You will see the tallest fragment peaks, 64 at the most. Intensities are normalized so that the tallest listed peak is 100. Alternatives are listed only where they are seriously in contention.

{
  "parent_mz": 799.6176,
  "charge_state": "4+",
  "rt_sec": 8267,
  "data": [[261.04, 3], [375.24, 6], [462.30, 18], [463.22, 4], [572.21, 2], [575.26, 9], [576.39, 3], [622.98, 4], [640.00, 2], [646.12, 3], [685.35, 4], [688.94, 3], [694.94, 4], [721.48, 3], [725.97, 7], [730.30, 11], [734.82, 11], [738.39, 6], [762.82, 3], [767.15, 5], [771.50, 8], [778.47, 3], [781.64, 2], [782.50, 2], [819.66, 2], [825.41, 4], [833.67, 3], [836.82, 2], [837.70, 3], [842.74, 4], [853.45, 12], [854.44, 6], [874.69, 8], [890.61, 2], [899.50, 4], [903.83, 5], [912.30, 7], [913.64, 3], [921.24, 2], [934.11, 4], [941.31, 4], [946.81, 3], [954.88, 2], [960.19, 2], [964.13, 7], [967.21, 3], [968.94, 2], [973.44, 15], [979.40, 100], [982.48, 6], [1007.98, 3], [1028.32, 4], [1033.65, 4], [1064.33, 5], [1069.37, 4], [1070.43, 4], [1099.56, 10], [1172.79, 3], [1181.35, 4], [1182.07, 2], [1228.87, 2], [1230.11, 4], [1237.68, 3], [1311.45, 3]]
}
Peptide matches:
  [+42.0106]-AFPVDLLDNC[+57.0215]THEELENSSEDYLSSLR (confidence 0.99)
Cleavages seen: 9 of 26; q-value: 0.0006; Protein's organism: Mus musculus; Observed mass: 3194.441 Da; Order not shown by the fragments: A1-F2, P3-D5, L7-S19, S25-R27
Fragment assignments: 261.04 is b_2 | 375.24 is y_3 | 462.30 is y_4 | 463.22 is y_4 M+1 | 572.21 is b_5 | 575.26 is y_5 | 576.39 is y_5 M+1 | 685.35 is b_6 | 738.39 is y_6 | 853.45 is y_7 | 854.44 is y_7 M+1 | 973.44 is y_25-H2O 3+ or y_25-NH3 3+ | 979.40 is y_25 3+ | 982.48 is y_8

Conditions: Source species: Mus musculus. Cleavage enzyme: trypsin. Instrument: Orbitrap Eclipse (fragmentation by CID). Fragment masses are of low resolution, good to about 0.5 m/z.